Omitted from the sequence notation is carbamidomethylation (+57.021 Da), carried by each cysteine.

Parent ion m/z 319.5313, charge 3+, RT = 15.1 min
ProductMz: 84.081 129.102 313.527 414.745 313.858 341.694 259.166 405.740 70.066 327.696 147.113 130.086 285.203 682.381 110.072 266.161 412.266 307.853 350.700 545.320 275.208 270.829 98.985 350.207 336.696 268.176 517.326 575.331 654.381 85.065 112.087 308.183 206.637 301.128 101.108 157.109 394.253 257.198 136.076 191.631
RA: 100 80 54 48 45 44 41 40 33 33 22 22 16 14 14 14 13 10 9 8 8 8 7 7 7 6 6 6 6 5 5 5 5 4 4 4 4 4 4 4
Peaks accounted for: y1 +K = 147.113, y2 +K = 275.208, y3 +H = 412.266, y3++ = 206.637, y4 +Y = 575.331, y5++ +P = 336.696, b2 +RK = 285.203, b3++ +P = 191.631, b4 +Y = 545.320, b5 +H = 682.381, b5++ = 341.694, b6++ +K = 405.740, y1-H2O = 129.102, y1-NH3 = 130.086, y2-H2O = 257.198, y3-H2O = 394.253, b2-NH3 = 268.176, a4 = 517.326, a5 = 654.381, prec-H2O+++ = 313.527, prec-NH3+++ = 313.858, internal-HK = 266.161, internal-YH = 301.128, imm. P = 70.066, imm. K-NH3 = 84.081, imm. K = 101.108, imm. H = 110.072, imm. R-NH3 = 112.087, imm. Y = 136.076
Candidate: RKPYHKK (99%)
Modified residues: none
Elemental formula: C44H73N15O9
Calculated mass: 955.5716 Da
Share of listed intensity explained: 77%
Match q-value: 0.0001
Protein: Small ribosomal subunit protein eS8 (RPS8, P62241)
Order not fixed by the main ion series: R1-K2

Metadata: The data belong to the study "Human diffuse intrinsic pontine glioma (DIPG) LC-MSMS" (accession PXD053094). Material from Homo sapiens was analysed. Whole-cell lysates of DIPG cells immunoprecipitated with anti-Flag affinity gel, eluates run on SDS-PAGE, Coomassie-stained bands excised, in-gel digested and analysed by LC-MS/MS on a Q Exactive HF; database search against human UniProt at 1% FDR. Conditions of this sample: material: anti-Flag immunoprecipitate from whole-cell lysate; extract: Flag affinity pull-down, SDS-PAGE gel bands. The digesting enzyme was trypsin. Instrument and fragmentation method: Q Exactive HF, HCD.